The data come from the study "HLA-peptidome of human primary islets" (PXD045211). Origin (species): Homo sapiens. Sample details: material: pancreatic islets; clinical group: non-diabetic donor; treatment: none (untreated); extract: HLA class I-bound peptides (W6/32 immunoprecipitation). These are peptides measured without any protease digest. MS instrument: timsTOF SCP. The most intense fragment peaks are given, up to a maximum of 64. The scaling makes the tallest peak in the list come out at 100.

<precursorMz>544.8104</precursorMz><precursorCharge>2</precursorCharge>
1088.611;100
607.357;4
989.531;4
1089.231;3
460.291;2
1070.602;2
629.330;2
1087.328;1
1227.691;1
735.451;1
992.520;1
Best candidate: [Gln->pyro-Glu]-QLEKFVRSV (probable)
PTMs: cyclisation to pyroglutamate on the N-terminus
Elemental formula: C50H81N13O14
Matched intensity: 90%
Bonds covered: 3 of 8
Protein's organism: Homo sapiens
Measured neutral mass: 1087.606 Da
Order taken from the database: Q1-E3, V6-V9
Peak identities: prec at 1088.611, y5 at 607.357, y4 at 460.291, b5 at 629.330, y6 at 735.451